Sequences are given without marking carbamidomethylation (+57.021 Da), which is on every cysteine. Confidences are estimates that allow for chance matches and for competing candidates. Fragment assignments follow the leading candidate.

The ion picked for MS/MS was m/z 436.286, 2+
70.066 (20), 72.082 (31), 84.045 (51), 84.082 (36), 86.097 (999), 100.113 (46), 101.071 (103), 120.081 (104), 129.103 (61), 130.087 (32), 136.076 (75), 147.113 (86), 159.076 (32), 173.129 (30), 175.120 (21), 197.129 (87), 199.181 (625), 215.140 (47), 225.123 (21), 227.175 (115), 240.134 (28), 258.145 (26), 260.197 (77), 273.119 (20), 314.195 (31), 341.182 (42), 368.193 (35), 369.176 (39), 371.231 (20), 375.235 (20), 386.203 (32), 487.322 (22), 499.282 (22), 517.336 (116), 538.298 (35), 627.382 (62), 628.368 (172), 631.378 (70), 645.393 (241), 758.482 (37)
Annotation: 147.113 is y1 | 260.197 is y2 | 517.336 is y5 | 645.393 is y6 | 758.482 is y7 | 227.175 is b2 | 499.282 is b5 | 129.103 is y1-H2O | 130.087 is y1-NH3 | 627.382 is y6-H2O | 628.368 is y6-NH3 | 314.195 is y6-H2O²⁺ | 371.231 is y7-NH3²⁺ | 199.181 is a2 | 240.134 is internal-GSI-H2O | 258.145 is internal-GSI | 273.119 is internal-QGS | 386.203 is internal-IQGS | 84.045 is imm. Q-NH3 | 84.082 is imm. K-NH3 | 86.097 is imm. L/I | 101.071 is imm. Q
Peptide candidates:
1) LIQGSILK, 99%
Matched intensity: 79%
Bond coverage: 6 of 7
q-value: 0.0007
Source protein: Proliferating cell nuclear antigen (Pcna, P17918)
Organism: Mus musculus
Observed mass: 870.557 Da
Order not shown by the fragments: G4-S5

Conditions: Biological source: Mus musculus. Sample conditions: strain: MC38; tumor type: colorectal cancer; extract: membrane-enriched fraction. Digestion protease: trypsin. MS2 spectra: HCD, acquired on Q Exactive.